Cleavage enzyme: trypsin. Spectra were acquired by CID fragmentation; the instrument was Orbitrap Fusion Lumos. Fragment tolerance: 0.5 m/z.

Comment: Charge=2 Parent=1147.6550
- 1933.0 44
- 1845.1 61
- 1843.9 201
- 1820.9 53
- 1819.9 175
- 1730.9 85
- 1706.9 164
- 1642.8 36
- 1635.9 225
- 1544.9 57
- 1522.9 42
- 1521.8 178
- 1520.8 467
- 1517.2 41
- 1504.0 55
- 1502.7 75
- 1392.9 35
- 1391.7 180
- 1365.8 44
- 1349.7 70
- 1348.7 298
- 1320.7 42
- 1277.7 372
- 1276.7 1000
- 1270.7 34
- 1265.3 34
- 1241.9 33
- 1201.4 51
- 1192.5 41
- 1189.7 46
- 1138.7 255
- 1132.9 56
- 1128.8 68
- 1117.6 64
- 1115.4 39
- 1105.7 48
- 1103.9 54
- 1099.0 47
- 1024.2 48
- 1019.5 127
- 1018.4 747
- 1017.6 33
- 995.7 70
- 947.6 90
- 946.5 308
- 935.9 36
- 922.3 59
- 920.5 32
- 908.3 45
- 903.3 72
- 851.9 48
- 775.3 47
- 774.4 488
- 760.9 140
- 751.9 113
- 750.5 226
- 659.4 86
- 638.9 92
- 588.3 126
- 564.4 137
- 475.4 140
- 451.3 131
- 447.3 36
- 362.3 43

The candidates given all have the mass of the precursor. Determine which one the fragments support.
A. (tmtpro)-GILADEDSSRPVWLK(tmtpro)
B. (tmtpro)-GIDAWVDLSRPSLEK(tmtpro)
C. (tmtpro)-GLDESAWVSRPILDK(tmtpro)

Select A ((tmtpro)-GILADEDSSRPVWLK(tmtpro)). b and y ions that find a matching peak: 28 for A, 9 for B and 10 for C.

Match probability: 99%
Peaks accounted for:
362.3 → b1
447.3 → a2
451.3 → y1
475.4 → b2
564.4 → y2
588.3 → b3
638.9 → y8++
659.4 → b4
750.5 → y3
751.9 → y10-H2O++
760.9 → y10++
774.4 → b5
775.3 → b5 isotope
903.3 → b6
946.5 → y5
947.6 → y5 isotope
1018.4 → b7
1019.5 → b7 isotope
1105.7 → b8
1138.7 → parent-H2O++
1189.7 → y7
1192.5 → b9
1276.7 → y8
1277.7 → y8 isotope
1320.7 → a10
1348.7 → b10
1349.7 → b10 isotope
1391.7 → y9
1502.7 → y10-H2O
1520.8 → y10
1521.8 → y10 isotope
1544.9 → b12
1635.9 → y11
1706.9 → y12
1730.9 → b13
1819.9 → y13
1820.9 → y13 isotope
1843.9 → b14
1845.1 → b14 isotope
1933.0 → y14